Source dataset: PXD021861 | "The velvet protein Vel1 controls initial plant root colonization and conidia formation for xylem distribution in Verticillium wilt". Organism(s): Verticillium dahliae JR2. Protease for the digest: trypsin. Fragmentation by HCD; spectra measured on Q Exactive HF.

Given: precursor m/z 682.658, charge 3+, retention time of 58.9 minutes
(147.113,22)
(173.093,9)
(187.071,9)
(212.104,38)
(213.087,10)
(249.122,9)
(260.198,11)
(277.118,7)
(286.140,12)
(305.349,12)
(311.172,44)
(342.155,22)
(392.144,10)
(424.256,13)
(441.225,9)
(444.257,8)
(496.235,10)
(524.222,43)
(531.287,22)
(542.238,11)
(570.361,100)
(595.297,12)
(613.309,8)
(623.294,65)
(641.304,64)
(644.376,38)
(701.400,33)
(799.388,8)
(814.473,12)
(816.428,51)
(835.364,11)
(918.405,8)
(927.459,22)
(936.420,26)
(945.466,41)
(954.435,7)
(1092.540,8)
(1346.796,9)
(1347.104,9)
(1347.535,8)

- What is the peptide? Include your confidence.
  EAGFHVPDTFEDMPNVLK
Chance of being right: 0.99

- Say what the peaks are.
  147.113 [y1+]; 173.093 [a2+]; 212.104 [PN internal]; 213.087 [PD internal]; 249.122 [TF internal]; 260.198 [y2+]; 277.118 [FE internal]; 311.172 [PNV internal]; 342.155 [GFH internal]; 392.144 [FED internal]; 424.256 [PNVL internal]; 441.225 [GFHV internal]; 524.222 [b5-H2O+]; 542.238 [b5+]; 570.361 [y5+]; 613.309 [a6+]; 623.294 [b6-H2O+]; 641.304 [b6+]; 701.400 [y6+]; 816.428 [y7+]; 835.364 [b8-H2O+]; 927.459 [y8-H2O+]; 936.420 [b9-H2O+]; 945.466 [y8+]; 954.435 [b9+]; 1092.540 [y9+]

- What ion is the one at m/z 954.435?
  That peak, m/z 954.435, is b9+: the first 9 residues (EAGFHVPDT), charge 1+.